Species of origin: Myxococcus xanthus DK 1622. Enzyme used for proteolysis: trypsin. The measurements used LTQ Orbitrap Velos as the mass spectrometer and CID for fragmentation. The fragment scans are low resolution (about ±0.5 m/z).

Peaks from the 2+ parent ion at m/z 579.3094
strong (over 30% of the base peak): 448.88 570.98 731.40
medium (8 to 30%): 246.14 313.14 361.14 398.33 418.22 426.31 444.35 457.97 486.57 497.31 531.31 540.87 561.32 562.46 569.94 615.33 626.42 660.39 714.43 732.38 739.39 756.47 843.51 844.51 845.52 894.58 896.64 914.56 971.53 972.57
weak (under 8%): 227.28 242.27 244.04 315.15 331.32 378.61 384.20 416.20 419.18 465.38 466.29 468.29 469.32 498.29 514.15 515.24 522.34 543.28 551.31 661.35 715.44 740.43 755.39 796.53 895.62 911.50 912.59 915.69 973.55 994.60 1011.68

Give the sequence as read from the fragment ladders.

The precursor's neutral mass is 1156.604 Da, given m/z 579.3094 and charge 2+.

y series (read from the C-terminus; start 19.018, water plus a proton):
y 331.32: +312.30 = a gap consistent with R + R
y 468.29: +136.97 = H
y 615.33: +147.04 = F
y 714.43: +99.10 = V
y 843.51: +129.08 = E
y 914.56: +71.05 = A
y 971.53: +56.97 = G
From the final y ion to the whole peptide (MH+): 186.08 = W

Take a proton (1.007) as the start and read the b series from the N-terminus:
b2 244.04: +243.03 = a gap consistent with D + K/Q, or E + N, or G + W, or R + S
b3 315.15: +71.11 = A
b5 543.28: +228.13 = a gap consistent with D + L/I, or E + V, or M + P, or N + N

Putting the steps together: WGAEVFH{312.30}. This is not a full sequence.

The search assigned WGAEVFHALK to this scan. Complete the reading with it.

312.30 Da is ALK, whose residues add up to 312.216.
Whole peptide: calculated 1156.603 Da, measured 1156.604.

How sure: near certain, 99%
Identified fragments: 331.32 = y3; 468.29 = y4; 615.33 = y5; 714.43 = y6; 843.51 = y7; 914.56 = y8; 457.97 = y8++; 971.53 = y9; 244.04 = b2; 315.15 = b3; 543.28 = b5; 242.27 = y2-H2O; 313.14 = y3-H2O; 448.88 = y8-H2O++; 426.31 = b4-H2O; 416.20 = a4; 715.44 = y6 13C; 915.69 = y8 13C